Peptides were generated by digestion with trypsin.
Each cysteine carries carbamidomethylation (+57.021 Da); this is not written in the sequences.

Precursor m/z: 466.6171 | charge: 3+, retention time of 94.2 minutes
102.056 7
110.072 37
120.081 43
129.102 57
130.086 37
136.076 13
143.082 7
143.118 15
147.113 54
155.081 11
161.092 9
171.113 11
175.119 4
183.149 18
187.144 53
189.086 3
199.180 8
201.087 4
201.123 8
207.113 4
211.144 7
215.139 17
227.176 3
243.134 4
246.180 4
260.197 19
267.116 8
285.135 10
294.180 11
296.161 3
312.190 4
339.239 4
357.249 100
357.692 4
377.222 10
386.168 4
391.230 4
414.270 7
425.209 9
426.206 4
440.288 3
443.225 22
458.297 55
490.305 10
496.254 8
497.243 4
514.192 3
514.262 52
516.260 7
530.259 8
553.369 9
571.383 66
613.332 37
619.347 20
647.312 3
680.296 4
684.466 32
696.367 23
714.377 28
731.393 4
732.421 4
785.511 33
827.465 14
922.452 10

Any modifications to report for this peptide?
No, none to report.

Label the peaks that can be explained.
102.056  imm. E
129.102  y1-H2O+
130.086  y1-NH3+
143.118  int. AV-CO
147.113  y1+
171.113  int. AV
183.149  int. PL-CO
187.144  int. TI-CO
199.180  int. II-CO
201.087  int. EA
201.123  int. VT
211.144  int. PL
215.139  int. TI
227.176  int. II
260.197  y2+
294.180  int. ITP-H2O
312.190  int. ITP
339.239  y3-H2O+
357.249  y3+
357.692  b7++
386.168  int. GQEA
425.209  b4-H2O+
440.288  y4-H2O+
443.225  b4+
458.297  y4+
496.254  b5-H2O+
514.262  b5+
553.369  y5-H2O+
571.383  y5+
613.332  b6+
684.466  y6+
696.367  b7-H2O+
714.377  b7+
785.511  y7+
827.465  b8+

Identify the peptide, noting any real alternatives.
1. KGQEAVTIITPLK - 99%

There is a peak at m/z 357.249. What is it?
m/z: 357.249 | Ion: y3+ | Description: the last 3 residues (PLK), charge 1+

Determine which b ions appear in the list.
b4, b5, b6, b7 and b8.